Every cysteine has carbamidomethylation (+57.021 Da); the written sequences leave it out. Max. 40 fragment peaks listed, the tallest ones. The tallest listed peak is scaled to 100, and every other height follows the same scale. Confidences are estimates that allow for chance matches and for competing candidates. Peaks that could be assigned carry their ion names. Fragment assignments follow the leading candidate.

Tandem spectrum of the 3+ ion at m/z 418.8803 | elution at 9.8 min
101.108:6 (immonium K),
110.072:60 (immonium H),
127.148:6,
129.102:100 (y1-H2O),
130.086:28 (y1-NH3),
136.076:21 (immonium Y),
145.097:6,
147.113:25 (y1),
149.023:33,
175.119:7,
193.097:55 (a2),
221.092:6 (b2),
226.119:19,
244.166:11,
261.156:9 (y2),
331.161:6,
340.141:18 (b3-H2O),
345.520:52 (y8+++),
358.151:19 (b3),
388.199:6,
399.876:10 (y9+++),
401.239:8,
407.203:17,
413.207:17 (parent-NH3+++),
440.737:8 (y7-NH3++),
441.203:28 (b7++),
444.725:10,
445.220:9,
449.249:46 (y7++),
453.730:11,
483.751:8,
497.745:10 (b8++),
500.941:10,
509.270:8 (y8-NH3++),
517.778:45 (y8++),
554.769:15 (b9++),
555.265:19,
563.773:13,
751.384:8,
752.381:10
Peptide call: GYHHRTEINK
How sure: likely
Other possibilities: GYHHRTELNK (unlikely)
Mass alone cannot separate the I and L versions.
Precursor neutral mass: 1253.619 Da

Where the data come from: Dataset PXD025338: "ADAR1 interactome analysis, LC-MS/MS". Sample origin: Homo sapiens. The sample: strain: HEK-293T; material: cells. Digestion protease: trypsin. Peptides were fragmented with HCD and the spectra were recorded on Q Exactive.